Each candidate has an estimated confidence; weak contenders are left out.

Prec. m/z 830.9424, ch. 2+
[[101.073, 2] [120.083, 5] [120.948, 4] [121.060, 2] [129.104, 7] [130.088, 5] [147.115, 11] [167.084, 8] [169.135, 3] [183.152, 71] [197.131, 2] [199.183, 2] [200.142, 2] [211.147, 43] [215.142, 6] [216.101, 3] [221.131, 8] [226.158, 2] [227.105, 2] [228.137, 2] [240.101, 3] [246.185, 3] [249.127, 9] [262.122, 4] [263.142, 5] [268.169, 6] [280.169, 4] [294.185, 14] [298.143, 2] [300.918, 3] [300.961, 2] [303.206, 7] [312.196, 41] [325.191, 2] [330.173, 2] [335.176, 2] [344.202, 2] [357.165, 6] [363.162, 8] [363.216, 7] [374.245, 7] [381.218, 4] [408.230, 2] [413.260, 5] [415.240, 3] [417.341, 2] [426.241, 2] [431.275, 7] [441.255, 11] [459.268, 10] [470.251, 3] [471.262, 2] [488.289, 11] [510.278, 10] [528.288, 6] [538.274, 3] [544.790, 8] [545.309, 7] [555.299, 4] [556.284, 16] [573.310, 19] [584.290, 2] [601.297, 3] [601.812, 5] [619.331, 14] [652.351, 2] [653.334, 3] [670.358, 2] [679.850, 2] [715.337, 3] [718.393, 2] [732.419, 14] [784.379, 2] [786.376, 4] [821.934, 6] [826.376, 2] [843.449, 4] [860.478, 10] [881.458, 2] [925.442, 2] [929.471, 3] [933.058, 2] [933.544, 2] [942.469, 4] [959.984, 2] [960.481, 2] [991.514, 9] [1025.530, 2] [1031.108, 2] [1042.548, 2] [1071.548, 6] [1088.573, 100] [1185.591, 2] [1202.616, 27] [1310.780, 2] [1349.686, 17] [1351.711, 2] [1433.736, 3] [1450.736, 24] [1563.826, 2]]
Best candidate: PITFNPMQLMNAGVK
Estimated probability: 99%
Formula: C74H121N19O20S2; Theoretical neutral mass: 1659.8477 Da; Intensity explained: 79%; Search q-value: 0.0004; Observed mass: 1659.870 Da; Order not shown by the fragments: none
Assignments: Q immonium = 101.073; F immonium = 120.083; y1-H2O = 129.104; y1-NH3 = 130.088; y1 = 147.115; a2 = 183.152; int IT-H2O = 197.131; b2 = 211.147; int IT = 215.142; int TF-CO = 221.131; int AGV = 228.137; y2 = 246.185; int TF = 249.127; int FN = 262.122; b3-H2O = 294.185; y3 = 303.206; b3 = 312.196; int PMQ = 357.165; y4 = 374.245; b4-H2O = 441.255; b4 = 459.268; int PMQL = 470.251; y5-NH3 = 471.262; y5 = 488.289; y10^2+ = 544.790; b5-H2O = 555.299; b5-NH3 = 556.284; b5 = 573.310; y11^2+ = 601.812; y6 = 619.331; b6-H2O = 652.351; b6-NH3 = 653.334; b6 = 670.358; int PMQLMN = 715.337; y7 = 732.419; b7-NH3 = 784.379; parent-H2O^2+ = 821.934; y8-NH3 = 843.449; y8 = 860.478; b8 = 929.471; y9 = 991.514; b9-NH3 = 1025.530; b9 = 1042.548; y10-NH3 = 1071.548; y10 = 1088.573; y11-NH3 = 1185.591; y11 = 1202.616; y12 = 1349.686; y13 = 1450.736; y14 = 1563.826

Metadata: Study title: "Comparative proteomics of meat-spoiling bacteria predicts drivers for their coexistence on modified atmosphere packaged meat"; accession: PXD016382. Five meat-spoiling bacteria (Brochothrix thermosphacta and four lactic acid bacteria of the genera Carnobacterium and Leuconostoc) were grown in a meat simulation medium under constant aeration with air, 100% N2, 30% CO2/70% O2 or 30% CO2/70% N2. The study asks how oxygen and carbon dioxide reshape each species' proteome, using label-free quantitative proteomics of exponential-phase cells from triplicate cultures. The sample: material: bacterial cells; medium: meat simulation medium; time: exponential growth phase. Digestion enzyme: trypsin. Peptides were fragmented with HCD and the spectra were recorded on Q Exactive HF-X.